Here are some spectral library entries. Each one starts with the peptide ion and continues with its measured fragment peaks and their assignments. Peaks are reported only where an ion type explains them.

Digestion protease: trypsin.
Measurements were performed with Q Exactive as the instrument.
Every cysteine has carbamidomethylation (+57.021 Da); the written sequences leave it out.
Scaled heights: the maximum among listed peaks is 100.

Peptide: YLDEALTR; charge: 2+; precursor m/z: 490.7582
136.076 100 immonium Y
175.119 10 y1+
249.161 23 a2+
276.167 3 y2+
316.112 8 DEA internal
460.291 9 y4+
589.331 15 y5+
686.345 2 y6-H2O+
704.360 39 y6+
817.445 12 y7+
Match confidence: confident

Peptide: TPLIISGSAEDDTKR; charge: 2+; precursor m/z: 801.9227
102.056 1 immonium E
158.093 2 y1-NH3+
171.113 24 a2+
175.119 29 y1+
183.150 15 PL-CO internal
199.109 30 b2+
199.181 12 LI-CO internal
201.123 1 IS internal
211.144 28 PL internal
227.176 6 LI internal
230.149 3 TK internal
294.182 16 b3-H2O+
303.215 2 y2+
312.192 93 b3+
324.229 15 PLI internal
397.280 13 a4+
404.264 32 y3+
407.265 5 b4-H2O+
425.277 27 b4+
437.312 2 PLII internal
519.290 20 y4+
520.355 2 b5-H2O+
634.317 3 y5+
763.366 2 y6+
834.400 3 y7+
921.424 7 y8+
978.451 32 y9+
1047.478 3 y10-H2O+
1065.482 99 y10+
1160.552 4 y11-H2O+
1161.537 7 y11-NH3+
1178.568 100 y11+
1291.654 21 y12+
Match confidence: confident

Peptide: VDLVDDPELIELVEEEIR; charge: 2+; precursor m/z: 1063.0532
175.119 10 y1+
185.165 7 LV-CO internal
187.108 7 a2+
199.108 2 PE-CO internal
201.124 7 DL-CO internal
213.160 5 LV internal
215.103 24 b2+
215.138 2 EL-CO internal
227.103 13 PE internal
229.118 11 DL internal
243.134 2 EL internal
288.204 14 y2+
300.194 4 a3+
328.187 41 b3+
330.131 4 VDD internal
340.186 7 PEL internal
417.248 3 y3+
443.215 2 DLVD internal
546.287 6 y4+
675.328 12 y5+
774.398 8 y6+
887.480 20 y7+
1016.520 21 y8+
1129.597 12 y9+
1242.683 7 y10+
1468.791 100 y12+
1698.846 12 y14+
Match confidence: confident

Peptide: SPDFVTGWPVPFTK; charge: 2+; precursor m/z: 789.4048
120.081 20 immonium F
129.102 15 y1-H2O+
130.086 4 y1-NH3+
147.113 12 y1+
157.097 18 a2+
159.092 61 immonium W
169.134 11 PV-CO internal
185.092 15 b2+
197.129 9 PV internal
201.124 2 VT internal
213.087 30 PD internal
217.134 7 PF-CO internal
230.150 7 y2-H2O+
235.108 8 DF-CO internal
245.129 11 PF internal
248.161 26 y2+
263.103 8 DF internal
282.109 8 b3-H2O+
300.119 48 b3+
345.156 5 TGW internal
346.176 12 PFT internal
360.155 15 PDF internal
395.229 4 y3+
419.193 20 a4+
429.176 3 b4-H2O+
447.186 22 b4+
474.272 6 y4-H2O+
492.282 100 y4+
518.259 10 a5+
546.257 4 b5+
688.403 27 y6+
872.401 3 b8-H2O+
931.496 5 y8+
1032.543 13 y9+
1131.625 4 y10+
Match confidence: confident